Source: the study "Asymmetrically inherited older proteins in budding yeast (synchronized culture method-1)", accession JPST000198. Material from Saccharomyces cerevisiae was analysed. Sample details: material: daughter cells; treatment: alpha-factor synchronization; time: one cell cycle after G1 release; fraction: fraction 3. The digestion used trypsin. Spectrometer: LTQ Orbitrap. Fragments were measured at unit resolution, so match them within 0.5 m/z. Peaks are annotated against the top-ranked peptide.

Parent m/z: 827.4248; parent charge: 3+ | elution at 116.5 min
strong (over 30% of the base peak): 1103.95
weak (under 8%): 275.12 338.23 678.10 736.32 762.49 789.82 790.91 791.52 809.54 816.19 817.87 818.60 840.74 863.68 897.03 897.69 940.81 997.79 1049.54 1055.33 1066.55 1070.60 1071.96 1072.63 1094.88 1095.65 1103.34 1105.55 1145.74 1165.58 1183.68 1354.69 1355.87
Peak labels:
275.12,b2
338.23,y2
736.32,y19^3
789.82,y20^3
840.74,y14^2
997.79,y17^2
1094.88,y19-H2O^2
1103.95,y19^2
1354.69,y11
1355.87,y11 13C
Putative peptide: NC(+57.02)PDNSIVLLPIVDLLNHDYR
Probability: 90%
Calculated monoisotopic mass: 2479.2529 Da; Organism: Saccharomyces cerevisiae; Order taken from the database: P3-D4, N5-I7, V8-L10, P11-D19, Y20-R21